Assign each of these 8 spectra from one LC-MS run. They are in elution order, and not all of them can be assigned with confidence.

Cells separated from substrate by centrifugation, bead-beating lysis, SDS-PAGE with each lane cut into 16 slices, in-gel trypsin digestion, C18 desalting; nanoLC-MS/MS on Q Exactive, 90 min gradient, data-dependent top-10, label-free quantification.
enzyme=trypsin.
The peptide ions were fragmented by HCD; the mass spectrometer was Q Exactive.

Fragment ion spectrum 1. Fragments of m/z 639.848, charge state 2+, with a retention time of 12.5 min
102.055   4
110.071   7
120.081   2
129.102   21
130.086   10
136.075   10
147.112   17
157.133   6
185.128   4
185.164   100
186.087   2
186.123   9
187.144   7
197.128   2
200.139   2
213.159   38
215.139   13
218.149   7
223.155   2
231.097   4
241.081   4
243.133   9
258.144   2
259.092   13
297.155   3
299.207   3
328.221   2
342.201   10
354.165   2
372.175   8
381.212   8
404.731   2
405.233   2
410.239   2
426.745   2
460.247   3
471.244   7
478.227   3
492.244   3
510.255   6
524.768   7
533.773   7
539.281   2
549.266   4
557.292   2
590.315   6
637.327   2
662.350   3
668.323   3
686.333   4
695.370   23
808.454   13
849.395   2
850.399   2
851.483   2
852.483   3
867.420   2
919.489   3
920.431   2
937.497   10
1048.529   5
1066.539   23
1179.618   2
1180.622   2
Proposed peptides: no peptide assigned

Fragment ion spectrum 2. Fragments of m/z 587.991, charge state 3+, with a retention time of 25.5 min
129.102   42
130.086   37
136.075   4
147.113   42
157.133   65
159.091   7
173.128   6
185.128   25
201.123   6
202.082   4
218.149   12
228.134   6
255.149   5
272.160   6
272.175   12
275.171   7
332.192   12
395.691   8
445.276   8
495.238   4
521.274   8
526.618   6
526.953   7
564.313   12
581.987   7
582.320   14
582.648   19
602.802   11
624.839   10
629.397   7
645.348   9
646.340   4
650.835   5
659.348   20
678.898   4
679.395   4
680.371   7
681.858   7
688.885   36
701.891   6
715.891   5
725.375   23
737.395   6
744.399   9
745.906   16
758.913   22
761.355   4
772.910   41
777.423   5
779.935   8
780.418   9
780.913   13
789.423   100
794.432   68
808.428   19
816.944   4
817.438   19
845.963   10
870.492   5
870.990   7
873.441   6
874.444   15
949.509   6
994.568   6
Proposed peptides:
1) ALSNPERPFVAILGGAK with a sodium ion in place of a proton (+21.982 Da) (unlocalised) (confidence 90%)
Marked peaks:
129.102 y(1)-H2O
130.086 y(1)-NH3
147.113 y(1)
157.133 a(2)
185.128 b(2)
201.123 y(2)-NH3
202.082 SN internal
218.149 y(2)
228.134 LGG internal
272.160 b(3)
275.171 y(3)
332.192 y(4)
395.691 b(7)²⁺
445.276 y(5)
526.618 y(15)³⁺
526.953 y(15)³⁺ iso1
564.313 y(16)³⁺
581.987 precursor-H2O³⁺
582.320 precursor-NH3³⁺
602.802 b(11)²⁺
629.397 y(7)
650.835 b(12)-NH3²⁺
659.348 b(12)²⁺
680.371 y(13)-NH3²⁺
688.885 y(13)²⁺
715.891 b(13)²⁺
737.395 y(14)-NH3²⁺
744.399 b(14)²⁺
745.906 y(14)²⁺
772.910 b(15)²⁺
780.418 y(15)-H2O²⁺
780.913 y(15)-NH3²⁺
789.423 y(15)²⁺
808.428 b(16)²⁺
845.963 y(16)²⁺

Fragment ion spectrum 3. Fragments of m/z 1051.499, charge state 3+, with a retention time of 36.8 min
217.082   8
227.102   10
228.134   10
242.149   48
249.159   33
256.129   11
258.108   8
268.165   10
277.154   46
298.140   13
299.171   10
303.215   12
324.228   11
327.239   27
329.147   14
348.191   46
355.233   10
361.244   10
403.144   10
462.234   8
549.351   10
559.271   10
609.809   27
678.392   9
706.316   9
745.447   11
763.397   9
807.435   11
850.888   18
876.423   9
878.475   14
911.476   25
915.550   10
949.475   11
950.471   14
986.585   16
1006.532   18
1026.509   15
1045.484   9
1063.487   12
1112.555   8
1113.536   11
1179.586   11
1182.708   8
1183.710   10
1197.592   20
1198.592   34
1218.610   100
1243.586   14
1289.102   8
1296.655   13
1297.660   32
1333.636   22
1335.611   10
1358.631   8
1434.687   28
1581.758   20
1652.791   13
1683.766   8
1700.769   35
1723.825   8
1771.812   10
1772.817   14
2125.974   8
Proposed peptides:
1) LAGIEDDVNVSEADAAFTDPDQAEEFVKR picked at isotope +1 (confidence 99%)
Molecular formula: C135H207N35O52; Residues whose order the peaks leave open: L1-G3, E5-V10, E12-D14, P20-D21, F26-V27, K28-R29
Marked peaks:
217.082 SE internal
242.149 b(3)
258.108 ADA internal
303.215 y(2)
327.239 a(4)
329.147 DVN internal
355.233 b(4)
403.144 SEAD internal
549.351 y(4)
609.809 y(10)²⁺
678.392 y(5)
807.435 y(6)
878.475 y(7)
1006.532 y(8)
1026.509 b(10)
1045.484 precursor-NH3³⁺
1063.487 y(19)²⁺
1113.536 b(11)
1218.610 y(10)
1333.636 y(11)
1434.687 y(12)
1581.758 y(13)
1652.791 y(14)
1700.769 b(17)-NH3
1723.825 y(15)
2125.974 y(19)

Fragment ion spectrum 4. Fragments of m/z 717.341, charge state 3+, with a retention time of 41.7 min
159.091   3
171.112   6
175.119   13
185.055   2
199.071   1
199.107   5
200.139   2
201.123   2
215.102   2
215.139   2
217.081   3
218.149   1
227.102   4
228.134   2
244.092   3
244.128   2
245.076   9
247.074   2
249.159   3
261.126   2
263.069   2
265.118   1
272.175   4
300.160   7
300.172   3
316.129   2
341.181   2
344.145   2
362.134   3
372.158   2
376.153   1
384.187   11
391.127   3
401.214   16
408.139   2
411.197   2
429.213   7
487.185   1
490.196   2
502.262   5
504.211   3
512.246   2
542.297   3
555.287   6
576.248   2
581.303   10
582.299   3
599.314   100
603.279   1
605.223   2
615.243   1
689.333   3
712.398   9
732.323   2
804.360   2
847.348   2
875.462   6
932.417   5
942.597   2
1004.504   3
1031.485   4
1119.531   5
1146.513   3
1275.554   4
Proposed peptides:
1) IWELM[+15.9949]EQVDN[+0.9840]YIPTPER (confidence 65%)
2) IWELM[+15.9949]EQ[+0.9840]VDNYIPTPER (confidence 20%)
Marked peaks, assuming the first:
159.091 imm(W)
171.112 PT-CO internal
175.119 y(1)
199.107 PT internal
200.139 QV-CO internal
215.102 VD internal
227.102 PE internal
228.134 QV internal
261.126 LM[+15.9949] internal
272.175 a(2)
300.160 y(5)²⁺
300.172 b(2)
316.129 WE internal
384.187 y(3)-NH3
401.214 y(3)
429.213 b(3)
502.262 y(4)
504.211 M[+15.9949]EQV internal
542.297 b(4)
576.248 WELM[+15.9949] internal
581.303 y(5)-H2O
599.314 y(5)
689.333 b(5)
712.398 y(6)
875.462 y(7)
1275.554 b(10)

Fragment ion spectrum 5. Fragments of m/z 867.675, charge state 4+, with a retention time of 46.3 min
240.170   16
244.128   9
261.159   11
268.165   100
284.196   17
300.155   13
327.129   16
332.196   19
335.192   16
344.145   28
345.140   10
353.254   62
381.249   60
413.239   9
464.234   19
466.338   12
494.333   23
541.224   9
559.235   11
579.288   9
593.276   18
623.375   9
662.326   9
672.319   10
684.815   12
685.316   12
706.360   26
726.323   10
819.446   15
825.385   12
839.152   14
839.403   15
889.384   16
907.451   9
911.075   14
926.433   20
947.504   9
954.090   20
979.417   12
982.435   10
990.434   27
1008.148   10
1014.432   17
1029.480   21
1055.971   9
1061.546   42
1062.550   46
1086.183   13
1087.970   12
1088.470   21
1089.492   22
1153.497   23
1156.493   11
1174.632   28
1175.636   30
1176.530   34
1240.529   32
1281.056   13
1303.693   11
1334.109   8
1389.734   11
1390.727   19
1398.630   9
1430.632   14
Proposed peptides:
1) LPGIIIEGLFTHFASADEADKSYTYM[+15.9949]QFER picked at isotope +2 (confidence 90%)
Molecular formula: C158H233N37O49S; Residues whose order the peaks leave open: L1-G3, I6-T11, A14-D20, Q27-R30
Marked peaks:
240.170 a(3)
268.165 b(3)
284.196 GII internal
300.155 IEG internal
345.140 ASAD internal
353.254 a(4)
381.249 b(4)
413.239 IIEG internal
466.338 a(5)
494.333 b(5)
579.288 y(4)
623.375 PGIIIE internal
662.326 y(5)-CH4SO
684.815 y(10)²⁺
685.316 y(10)²⁺ iso1
726.323 y(5)
825.385 y(6)-CH4SO
889.384 y(6)
926.433 y(7)-CH4SO
982.435 y(17)-CH4SO²⁺
990.434 y(7)
1014.432 y(17)²⁺
1055.971 y(18)-CH4SO²⁺
1087.970 y(18)²⁺
1088.470 y(18)²⁺ iso1
1089.492 y(8)-CH4SO
1153.497 y(8)
1156.493 y(19)²⁺
1176.530 y(9)-CH4SO
1240.529 y(9)

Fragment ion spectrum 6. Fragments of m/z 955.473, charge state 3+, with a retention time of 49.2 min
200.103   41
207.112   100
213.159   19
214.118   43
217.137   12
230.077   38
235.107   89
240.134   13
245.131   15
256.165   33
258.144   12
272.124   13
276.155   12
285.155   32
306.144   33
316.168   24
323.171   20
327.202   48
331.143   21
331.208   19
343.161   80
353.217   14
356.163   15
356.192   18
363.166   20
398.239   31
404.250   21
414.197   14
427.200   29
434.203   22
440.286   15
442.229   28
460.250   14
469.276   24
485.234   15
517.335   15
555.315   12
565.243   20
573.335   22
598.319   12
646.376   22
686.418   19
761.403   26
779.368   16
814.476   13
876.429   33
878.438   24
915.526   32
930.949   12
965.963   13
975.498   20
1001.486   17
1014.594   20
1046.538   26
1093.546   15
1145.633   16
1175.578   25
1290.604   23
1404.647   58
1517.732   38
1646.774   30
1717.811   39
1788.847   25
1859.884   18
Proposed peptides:
1) AYAQMLALAAAAAEINDEAVDDELKEK picked at isotope +1 (confidence 99%)
Molecular formula: C123H199N31O45S; Residues whose order the peaks leave open: A1-Y2, A7-L8, E26-K27
Marked peaks:
200.103 AQ internal
207.112 a(2)
214.118 AAA internal
217.137 ML-CO internal
230.077 ND internal
235.107 b(2)
245.131 ML internal
256.165 ALA internal
258.144 y(2)-H2O
272.124 AAE internal
276.155 y(2)
285.155 AAAA internal
306.144 b(3)
316.168 MLA internal
327.202 ALAA internal
331.143 AQM internal
343.161 IND internal
363.166 YAQ internal
404.250 y(3)
434.203 b(4)
517.335 y(4)
565.243 b(5)
646.376 y(5)
761.403 y(6)
876.429 y(7)
965.963 y(18)²⁺
975.498 y(8)
1001.486 y(19)²⁺
1046.538 y(9)
1093.546 y(21)²⁺
1175.578 y(10)
1290.604 y(11)
1404.647 y(12)
1517.732 y(13)
1646.774 y(14)
1717.811 y(15)
1788.847 y(16)
1859.884 y(17)

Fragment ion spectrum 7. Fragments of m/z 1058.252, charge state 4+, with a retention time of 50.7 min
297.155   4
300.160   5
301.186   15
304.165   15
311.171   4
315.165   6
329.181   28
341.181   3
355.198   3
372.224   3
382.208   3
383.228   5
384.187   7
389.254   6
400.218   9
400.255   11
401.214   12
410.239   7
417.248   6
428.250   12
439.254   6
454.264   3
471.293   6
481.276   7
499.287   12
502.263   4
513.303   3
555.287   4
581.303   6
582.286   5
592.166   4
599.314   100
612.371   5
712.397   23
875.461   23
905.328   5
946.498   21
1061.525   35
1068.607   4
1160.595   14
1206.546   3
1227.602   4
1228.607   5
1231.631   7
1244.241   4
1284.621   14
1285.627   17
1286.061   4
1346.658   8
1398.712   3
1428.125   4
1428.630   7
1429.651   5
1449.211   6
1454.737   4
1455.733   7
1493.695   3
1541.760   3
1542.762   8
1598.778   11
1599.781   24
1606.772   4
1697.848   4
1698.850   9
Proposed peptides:
1) GSALQALEC[+57.0215]DSNDPNHPAYKPILDLM[+15.9949]DAVDSYIPTPER picked at isotope +1 (confidence 25%)
2) GSALQALEC[+57.0215]DSNDPNH[+15.9949]PAYKPILDLMDAVDSYIPTPER picked at isotope +1 (confidence 10%)
3) GSALQALEC[+57.0215]DSNDPNHP[+15.9949]AYKPILDLMDAVDSYIPTPER picked at isotope +1 (confidence 5%)
4) GSALQALEC[+57.0215]DSNDP[+15.9949]NHPAYKPILDLMDAVDSYIPTPER picked at isotope +1 (confidence 5%)
The peaks do not settle the modification site.
Marked peaks, assuming the first:
300.160 y(5)²⁺
301.186 a(4)
304.165 y(2)
311.171 b(4)-H2O
329.181 b(4)
384.187 y(3)-NH3
400.218 SALQ internal
401.214 y(3)
439.254 PILD internal
502.263 y(4)
581.303 y(5)-H2O
582.286 y(5)-NH3
599.314 y(5)
712.397 y(6)
875.461 y(7)

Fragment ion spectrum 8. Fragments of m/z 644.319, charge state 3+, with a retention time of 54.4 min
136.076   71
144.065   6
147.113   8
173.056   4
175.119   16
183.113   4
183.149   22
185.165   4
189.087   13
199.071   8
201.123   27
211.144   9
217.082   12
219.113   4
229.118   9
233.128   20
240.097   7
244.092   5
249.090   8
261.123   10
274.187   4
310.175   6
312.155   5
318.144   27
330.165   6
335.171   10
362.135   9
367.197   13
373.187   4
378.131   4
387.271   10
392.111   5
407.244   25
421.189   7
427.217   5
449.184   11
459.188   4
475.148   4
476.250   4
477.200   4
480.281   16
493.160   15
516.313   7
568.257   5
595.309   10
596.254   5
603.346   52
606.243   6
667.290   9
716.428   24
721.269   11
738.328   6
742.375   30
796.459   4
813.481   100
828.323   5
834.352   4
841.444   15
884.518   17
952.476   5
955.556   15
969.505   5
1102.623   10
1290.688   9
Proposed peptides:
1) DTYPYGMFAAPLSEIVR picked at isotope +1 (confidence 99%)
Molecular formula: C89H132N20O26S; Residues whose order the peaks leave open: D1-T2, Y3-P4, G6-M7
Marked peaks:
136.076 imm(Y)
175.119 y(1)
183.113 LS-H2O internal
183.149 PL-CO internal
189.087 a(2)
199.071 b(2)-H2O
201.123 LS internal
211.144 PL internal
217.082 b(2)
219.113 FA internal
233.128 YP-CO internal
261.123 YP internal
274.187 y(2)
312.155 LSE-H2O internal
318.144 PYG internal
330.165 LSE internal
362.135 b(3)-H2O
387.271 y(3)
407.244 y(7)²⁺
421.189 MFAA internal
427.217 PLSE internal
449.184 PYGM internal
459.188 b(4)-H2O
477.200 b(4)
516.313 y(4)
596.254 PYGMF internal
603.346 y(5)
667.290 PYGMFA internal
716.428 y(6)
796.459 y(7)-NH3
813.481 y(7)
828.323 b(7)
884.518 y(8)
955.556 y(9)
1102.623 y(10)
1290.688 y(12)